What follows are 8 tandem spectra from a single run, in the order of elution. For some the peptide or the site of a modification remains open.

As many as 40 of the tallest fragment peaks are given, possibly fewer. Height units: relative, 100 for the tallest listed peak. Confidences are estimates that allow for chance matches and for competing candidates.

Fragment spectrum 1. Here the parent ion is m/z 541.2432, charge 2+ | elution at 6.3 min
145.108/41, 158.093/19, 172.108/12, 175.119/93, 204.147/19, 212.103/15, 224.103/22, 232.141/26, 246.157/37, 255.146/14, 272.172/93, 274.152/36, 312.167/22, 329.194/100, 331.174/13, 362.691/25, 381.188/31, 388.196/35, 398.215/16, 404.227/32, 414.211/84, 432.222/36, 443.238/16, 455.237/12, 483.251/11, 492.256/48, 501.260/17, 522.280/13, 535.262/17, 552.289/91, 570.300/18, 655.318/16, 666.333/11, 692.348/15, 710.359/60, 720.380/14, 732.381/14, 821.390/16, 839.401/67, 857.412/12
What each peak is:
  175.12 y1
  232.14 y2
  329.19 y3
  274.15 b1
  331.17 b2
  432.22 b3
  158.09 y1-NH3
  312.17 y3-NH3
  398.22 y4-H3PO4
  455.24 y5-H3PO4
  552.29 y6-H3PO4
  710.36 y8-H3PO4
  414.21 b3-H2O
  655.32 b6-H3PO4
  246.16 a1
  404.23 a3
  492.26 precursor-H3PO4²⁺
  145.11 intact tag
Proposed peptides:
1. [+144.1021]-EGTPGS[+79.9663]PGR, 0.98
Molecular formula: C38[13C]3H69N13[15N]O18P; Matched intensity: 61%; Protein: AT-rich interactive domain-containing protein 3A (ARID3A, Q99856); Protein's organism: Homo sapiens; Order taken from the database: P4-S6

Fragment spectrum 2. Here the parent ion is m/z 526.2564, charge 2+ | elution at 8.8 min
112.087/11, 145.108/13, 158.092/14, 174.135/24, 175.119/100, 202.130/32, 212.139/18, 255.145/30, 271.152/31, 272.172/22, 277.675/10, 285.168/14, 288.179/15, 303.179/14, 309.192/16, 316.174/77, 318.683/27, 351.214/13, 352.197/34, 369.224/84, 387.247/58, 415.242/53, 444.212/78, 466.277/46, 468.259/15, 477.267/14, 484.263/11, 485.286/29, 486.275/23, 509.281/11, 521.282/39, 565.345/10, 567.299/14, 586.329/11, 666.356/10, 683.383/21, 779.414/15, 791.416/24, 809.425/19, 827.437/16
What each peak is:
  175.12 y1
  272.17 y2
  369.22 y3
  202.13 b1
  316.17 b2
  415.24 b3
  158.09 y1-NH3
  255.15 y2-NH3
  351.21 y3-H2O
  352.20 y3-NH3
  484.26 b4-H2O
  779.41 b7-H3PO4
  174.14 a1
  288.18 a2
  387.25 a3
  477.27 precursor-H3PO4²⁺
  112.09 immonium R-NH3
  145.11 intact tag
Proposed peptides:
1. [+144.1021]-GNVST[+79.9663]PPR, 0.75
2. [+144.1021]-GNVS[+79.9663]TPPR, 0.20
The site of the modification is ambiguous.
Protein: Juxtaposed with another zinc finger protein 1 (JAZF1, Q86VZ6); Protein's organism: Homo sapiens

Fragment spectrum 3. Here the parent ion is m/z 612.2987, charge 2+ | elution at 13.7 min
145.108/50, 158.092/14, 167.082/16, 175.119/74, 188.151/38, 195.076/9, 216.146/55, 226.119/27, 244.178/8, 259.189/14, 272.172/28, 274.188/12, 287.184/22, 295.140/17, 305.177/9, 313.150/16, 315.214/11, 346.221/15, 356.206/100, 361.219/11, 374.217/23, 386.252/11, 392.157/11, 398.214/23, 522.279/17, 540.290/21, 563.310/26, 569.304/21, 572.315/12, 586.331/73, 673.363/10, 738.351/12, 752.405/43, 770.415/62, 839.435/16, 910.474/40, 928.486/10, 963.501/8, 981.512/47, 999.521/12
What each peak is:
  175.12 y1
  274.19 y2
  361.22 y3
  586.33 y5
  673.36 y6
  770.42 y7
  216.15 b1
  287.18 b2
  158.09 y1-NH3
  569.30 y5-NH3
  752.41 y7-H2O
  839.44 y8-H3PO4
  910.47 y9-H3PO4
  356.21 b3-H3PO4
  540.29 b5-H3PO4
  188.15 a1
  259.19 a2
  563.31 precursor-H3PO4²⁺
  226.12 internal PQ
  295.14 internal SPQ-H2O
  313.15 internal SPQ
  145.11 intact tag
Proposed peptides:
1. [+144.1021]-AAS[+79.9663]PSPQSVR, 0.85
2. [+144.1021]-AASPS[+79.9663]PQSVR, 0.15
The site of the modification is ambiguous.
Molecular formula: C45[13C]3H83N15[15N]O19P; Matched intensity: 73%; Protein: Serine/arginine repetitive matrix protein 1 (SRRM1, Q8IYB3); Protein's organism: Homo sapiens; Order taken from the database: P6-Q7

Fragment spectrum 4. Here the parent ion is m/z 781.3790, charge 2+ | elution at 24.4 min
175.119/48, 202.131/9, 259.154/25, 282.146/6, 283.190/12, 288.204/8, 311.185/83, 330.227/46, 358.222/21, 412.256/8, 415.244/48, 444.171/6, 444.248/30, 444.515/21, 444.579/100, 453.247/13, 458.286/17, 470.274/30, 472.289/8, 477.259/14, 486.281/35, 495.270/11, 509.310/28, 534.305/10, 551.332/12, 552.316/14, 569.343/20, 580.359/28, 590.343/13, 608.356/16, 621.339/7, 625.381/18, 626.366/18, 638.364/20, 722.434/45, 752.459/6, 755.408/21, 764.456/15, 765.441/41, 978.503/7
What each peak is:
  175.12 y1
  470.27 y4
  755.41 y7
  202.13 b1
  259.15 b2
  358.22 b3
  415.24 b4
  486.28 b5
  453.25 y4-NH3
  978.50 y10-H3PO4
  330.23 a3
  458.29 a5
Proposed peptides:
1. [+144.1021]-GGVGAPGS[+79.9663]PSTPPTR, 0.95
Molecular formula: C60[13C]3H105N19[15N]O24P; Matched intensity: 34%; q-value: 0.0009; Protein: Protein phosphatase 1H (PPM1H, Q9ULR3); Protein's organism: Homo sapiens; Order taken from the database: P6-S8, P9-T11, P12-T14

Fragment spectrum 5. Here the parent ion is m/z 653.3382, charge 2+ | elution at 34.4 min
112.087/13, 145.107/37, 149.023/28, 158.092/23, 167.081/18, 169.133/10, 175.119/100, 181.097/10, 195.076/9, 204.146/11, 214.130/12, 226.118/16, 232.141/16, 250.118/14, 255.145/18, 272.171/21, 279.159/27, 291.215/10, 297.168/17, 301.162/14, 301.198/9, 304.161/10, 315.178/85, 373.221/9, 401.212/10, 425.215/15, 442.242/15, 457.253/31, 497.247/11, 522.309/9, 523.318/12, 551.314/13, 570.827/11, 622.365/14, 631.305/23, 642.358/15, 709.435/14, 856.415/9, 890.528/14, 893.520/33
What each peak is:
  175.12 y1
  272.17 y2
  709.44 y6
  893.52 y8
  232.14 b1
  158.09 y1-NH3
  255.15 y2-NH3
  315.18 b2-H3PO4
  204.15 a1
  226.12 internal QP
  112.09 immonium R-NH3
  145.11 intact tag
Proposed peptides:
1. [+144.1021]-ST[+79.9663]PSPVLQPR, 0.80
2. [+144.1021]-S[+79.9663]TPSPVLQPR, 0.15
The site of the modification is ambiguous.
Protein: Histone-lysine N-methyltransferase, H3 lysine-79 specific (DOT1L, Q8TEK3); Protein's organism: Homo sapiens

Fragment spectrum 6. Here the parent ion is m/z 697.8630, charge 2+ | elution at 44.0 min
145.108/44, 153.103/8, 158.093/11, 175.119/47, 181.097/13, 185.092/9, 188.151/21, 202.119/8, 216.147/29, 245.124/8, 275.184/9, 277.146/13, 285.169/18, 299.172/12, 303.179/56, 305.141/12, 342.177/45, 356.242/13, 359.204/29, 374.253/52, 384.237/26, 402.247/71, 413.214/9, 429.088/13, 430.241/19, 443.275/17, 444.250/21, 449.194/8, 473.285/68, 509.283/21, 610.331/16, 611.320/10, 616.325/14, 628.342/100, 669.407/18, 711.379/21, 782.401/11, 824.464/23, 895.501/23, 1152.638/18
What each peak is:
  175.12 y1
  359.20 y3
  430.24 y4
  628.34 y6
  216.15 b1
  303.18 b2
  402.25 b3
  473.29 b4
  158.09 y1-NH3
  245.12 y2-NH3
  342.18 y3-NH3
  413.21 y4-NH3
  610.33 y6-H2O
  611.32 y6-NH3
  711.38 y7-H3PO4
  824.46 y8-H3PO4
  895.50 y9-H3PO4
  285.17 b2-H2O
  384.24 b3-H2O
  669.41 b6-H3PO4
  188.15 a1
  275.18 a2
  374.25 a3
  185.09 internal PS
  145.11 intact tag
Proposed peptides:
1. [+144.1021]-ASVALT[+79.9663]PTAPSR, 0.99
Molecular formula: C54[13C]3H100N16[15N]O21P; Matched intensity: 80%; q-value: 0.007; Protein: Protein ITPRID2 (ITPRID2, P28290); Protein's organism: Homo sapiens; Order taken from the database: L5-T6, P7-T8, P10-S11

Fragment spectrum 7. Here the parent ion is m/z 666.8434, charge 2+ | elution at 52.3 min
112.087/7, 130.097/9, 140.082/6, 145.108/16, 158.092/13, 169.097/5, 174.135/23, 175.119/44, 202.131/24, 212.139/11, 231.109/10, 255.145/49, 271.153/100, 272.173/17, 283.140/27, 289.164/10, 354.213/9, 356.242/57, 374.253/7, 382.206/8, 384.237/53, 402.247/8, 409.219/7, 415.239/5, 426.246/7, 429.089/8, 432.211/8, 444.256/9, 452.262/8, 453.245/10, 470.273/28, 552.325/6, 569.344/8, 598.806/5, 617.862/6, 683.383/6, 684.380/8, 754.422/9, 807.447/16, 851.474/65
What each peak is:
  175.12 y1
  272.17 y2
  470.27 y4
  569.34 y5
  683.38 y6
  754.42 y7
  851.47 y8
  202.13 b1
  158.09 y1-NH3
  255.15 y2-NH3
  452.26 y4-H2O
  453.25 y4-NH3
  271.15 b2-H3PO4
  384.24 b3-H3PO4
  552.33 b5-H3PO4
  174.14 a1
  169.10 internal PA
  283.14 internal PAN
  382.21 internal PANV
  112.09 immonium R-NH3
  145.11 intact tag
Proposed peptides:
1. [+144.1021]-GS[+79.9663]LPANVPTPR, 0.99
Molecular formula: C52[13C]3H94N16[15N]O19P; Matched intensity: 72%; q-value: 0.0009; Protein: Cleavage stimulation factor subunit 2 (CSTF2, P33240); Protein's organism: Homo sapiens; Order taken from the database: S2-L3, P8-T9

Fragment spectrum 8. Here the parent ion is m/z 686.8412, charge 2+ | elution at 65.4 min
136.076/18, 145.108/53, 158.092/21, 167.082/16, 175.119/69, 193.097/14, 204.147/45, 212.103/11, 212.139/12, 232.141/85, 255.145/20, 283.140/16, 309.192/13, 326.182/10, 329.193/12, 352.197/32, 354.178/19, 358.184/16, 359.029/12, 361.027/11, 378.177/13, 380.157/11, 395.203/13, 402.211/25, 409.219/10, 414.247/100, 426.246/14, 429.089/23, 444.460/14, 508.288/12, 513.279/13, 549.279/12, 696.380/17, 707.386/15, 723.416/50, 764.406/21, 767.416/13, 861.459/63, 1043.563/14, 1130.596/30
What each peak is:
  175.12 y1
  395.20 y3
  508.29 y4
  707.39 y7
  764.41 y8
  861.46 y9
  232.14 b1
  158.09 y1-NH3
  378.18 y3-NH3
  1043.56 y11-H3PO4
  414.25 b3-H3PO4
  696.38 b7-H3PO4
  767.42 b8-H3PO4
  204.15 a1
  212.10 internal PGG
  283.14 internal PGGA
  354.18 internal PGGAA
  136.08 immonium Y
  145.11 intact tag
Proposed peptides:
1. [+144.1021]-SLS[+79.9663]PGGAALGYR, 0.99
Molecular formula: C54[13C]3H94N16[15N]O20P; Matched intensity: 62%; Protein: RNA-binding protein 15 (RBM15, Q96T37); Protein's organism: Homo sapiens; Order taken from the database: L2-S3, G6-A8, G10-Y11

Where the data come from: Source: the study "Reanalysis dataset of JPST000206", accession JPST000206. Material from Homo sapiens was analysed. Conditions of this sample: strain: HCT116; material: cells; extract: IMAC phosphopeptide enrichment; itraq mix: metastatic clone (116, 117) and non-metastatic parent clone (114, 115). The digest was prepared with trypsin. Instrument for these spectra: LTQ Orbitrap Velos.